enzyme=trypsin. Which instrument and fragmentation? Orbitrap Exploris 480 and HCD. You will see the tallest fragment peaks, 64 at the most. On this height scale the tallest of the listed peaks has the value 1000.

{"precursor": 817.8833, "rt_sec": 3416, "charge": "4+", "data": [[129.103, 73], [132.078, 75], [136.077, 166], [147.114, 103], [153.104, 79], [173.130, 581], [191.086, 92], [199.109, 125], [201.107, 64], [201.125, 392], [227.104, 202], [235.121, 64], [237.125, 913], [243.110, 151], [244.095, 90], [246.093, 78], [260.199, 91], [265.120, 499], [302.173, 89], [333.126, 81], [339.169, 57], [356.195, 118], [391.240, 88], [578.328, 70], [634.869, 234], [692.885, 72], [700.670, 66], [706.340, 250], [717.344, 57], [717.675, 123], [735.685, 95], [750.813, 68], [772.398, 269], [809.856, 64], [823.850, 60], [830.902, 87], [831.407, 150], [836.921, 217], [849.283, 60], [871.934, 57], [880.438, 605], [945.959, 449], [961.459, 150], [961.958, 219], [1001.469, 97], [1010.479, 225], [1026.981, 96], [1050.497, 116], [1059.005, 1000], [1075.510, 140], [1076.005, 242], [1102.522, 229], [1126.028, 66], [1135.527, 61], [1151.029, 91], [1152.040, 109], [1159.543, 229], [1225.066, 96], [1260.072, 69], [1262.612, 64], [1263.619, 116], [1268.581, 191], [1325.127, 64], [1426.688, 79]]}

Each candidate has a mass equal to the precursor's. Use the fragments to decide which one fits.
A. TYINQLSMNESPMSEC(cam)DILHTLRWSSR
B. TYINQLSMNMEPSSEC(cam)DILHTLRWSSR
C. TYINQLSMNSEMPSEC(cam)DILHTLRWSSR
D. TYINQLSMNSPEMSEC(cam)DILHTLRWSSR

Pick D, TYINQLSMNSPEMSEC(cam)DILHTLRWSSR. For the b and y ions, the match counts are 12 for A, 11 for B, 13 for C and 15 for D.

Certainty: 99%
Ion assignments: 578.328 -> y9++; 634.869 -> y10++; 772.398 -> y12++; 836.921 -> y13++; 880.438 -> y14++; 945.959 -> y15++; 1010.479 -> y16++; 1059.005 -> y17++; 706.340 -> y17+++; 1102.522 -> y18++; 1159.543 -> y19++; 1225.066 -> y20++; 1268.581 -> y21++; 1325.127 -> y22++; 265.120 -> b2; 1001.469 -> y16-H2O++; 1050.497 -> y17-NH3++; 1151.029 -> y19-NH3++; 1260.072 -> y21-NH3++; 1135.527 -> b10-NH3; 237.125 -> a2; 173.130 -> int(LS-CO); 199.109 -> int(PE-CO); 201.125 -> int(LS); 227.104 -> int(PE); 243.110 -> int(NQ); 246.093 -> int(MN); 333.126 -> int(SMN); 356.195 -> int(INQ); 136.077 -> imm(Y)